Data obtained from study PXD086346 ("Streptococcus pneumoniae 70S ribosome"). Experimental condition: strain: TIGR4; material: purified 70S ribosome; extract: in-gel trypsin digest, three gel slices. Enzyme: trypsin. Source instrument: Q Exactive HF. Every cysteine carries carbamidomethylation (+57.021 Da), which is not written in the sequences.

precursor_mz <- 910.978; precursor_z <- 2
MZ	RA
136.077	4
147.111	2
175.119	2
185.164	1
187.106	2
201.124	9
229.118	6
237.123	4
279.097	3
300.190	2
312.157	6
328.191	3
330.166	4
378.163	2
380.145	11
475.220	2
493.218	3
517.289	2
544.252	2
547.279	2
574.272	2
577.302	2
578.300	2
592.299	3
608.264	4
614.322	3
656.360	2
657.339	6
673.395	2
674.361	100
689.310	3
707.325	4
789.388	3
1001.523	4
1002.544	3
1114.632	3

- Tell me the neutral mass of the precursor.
  In daltons, 1819.941, from (m/z − 1.00728) × 2.

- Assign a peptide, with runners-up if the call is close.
  DLTYDVIVLDPPSFAR
Probability correct: 99%

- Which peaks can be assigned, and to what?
  Imm-Y 136.077
y1 175.119
a2 201.124
b2 229.118
internal YD 279.097
b3-H2O 312.157
b3 330.166
internal YDV 378.163
internal TYD 380.145
b4-H2O 475.220
y6-NH3 657.339
y6 674.361
b6-H2O 689.310
b6 707.325
y7 789.388
y10 1114.632

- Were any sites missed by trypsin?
  There are none.

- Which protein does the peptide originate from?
  Methyltransferase (SP_1378, A0A0H2UQI1), residues 286 to 301.